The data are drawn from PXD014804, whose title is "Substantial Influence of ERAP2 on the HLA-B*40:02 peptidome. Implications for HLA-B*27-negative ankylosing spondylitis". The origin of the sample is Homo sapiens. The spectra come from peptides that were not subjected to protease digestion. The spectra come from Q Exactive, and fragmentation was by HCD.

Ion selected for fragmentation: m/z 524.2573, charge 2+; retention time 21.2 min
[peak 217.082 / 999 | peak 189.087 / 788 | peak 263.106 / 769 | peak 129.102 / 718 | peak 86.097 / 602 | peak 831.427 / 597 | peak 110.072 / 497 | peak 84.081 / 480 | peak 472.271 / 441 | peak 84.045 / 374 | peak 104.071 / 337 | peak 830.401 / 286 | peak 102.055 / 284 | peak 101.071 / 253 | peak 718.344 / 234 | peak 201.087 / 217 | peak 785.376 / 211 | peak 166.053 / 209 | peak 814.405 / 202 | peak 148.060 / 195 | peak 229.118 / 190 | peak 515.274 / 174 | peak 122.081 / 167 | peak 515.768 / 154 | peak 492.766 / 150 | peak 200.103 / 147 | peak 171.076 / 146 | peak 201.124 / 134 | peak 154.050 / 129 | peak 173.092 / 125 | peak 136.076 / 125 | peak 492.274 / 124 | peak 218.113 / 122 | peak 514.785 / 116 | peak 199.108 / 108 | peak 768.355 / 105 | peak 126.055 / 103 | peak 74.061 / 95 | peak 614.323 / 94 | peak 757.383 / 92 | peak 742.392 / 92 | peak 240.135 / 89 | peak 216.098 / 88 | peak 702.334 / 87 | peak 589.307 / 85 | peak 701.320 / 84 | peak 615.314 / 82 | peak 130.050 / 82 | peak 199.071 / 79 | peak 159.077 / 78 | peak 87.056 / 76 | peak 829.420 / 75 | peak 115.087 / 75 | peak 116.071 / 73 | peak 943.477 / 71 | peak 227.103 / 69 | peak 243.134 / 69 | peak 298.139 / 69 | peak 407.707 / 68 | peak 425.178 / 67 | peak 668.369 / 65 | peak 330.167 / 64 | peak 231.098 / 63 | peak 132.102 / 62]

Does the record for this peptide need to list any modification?
No, none.

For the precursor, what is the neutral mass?
Evaluating 2 × (m/z − 1.00728) gives 1046.500 Da.

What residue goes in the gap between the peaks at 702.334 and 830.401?
The residue mass of glutamine (Q) is 128.059, which matches the gap of 128.067.

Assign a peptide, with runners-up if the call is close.
SELERSQQA, confident, 99%

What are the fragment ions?
217.082 → b2
189.087 → a2
86.097 → L/I immonium
831.427 → y7
84.045 → E-H2O immonium
830.401 → b7
102.055 → E immonium
101.071 → Q immonium
718.344 → y6
201.087 → y2-NH3
814.405 → y7-NH3
200.103 → y2-H2O
218.113 → y2
702.334 → b6
589.307 → y5
701.320 → y6-NH3
615.314 → b5
199.071 → b2-H2O
407.707 → y7-NH3++
330.167 → b3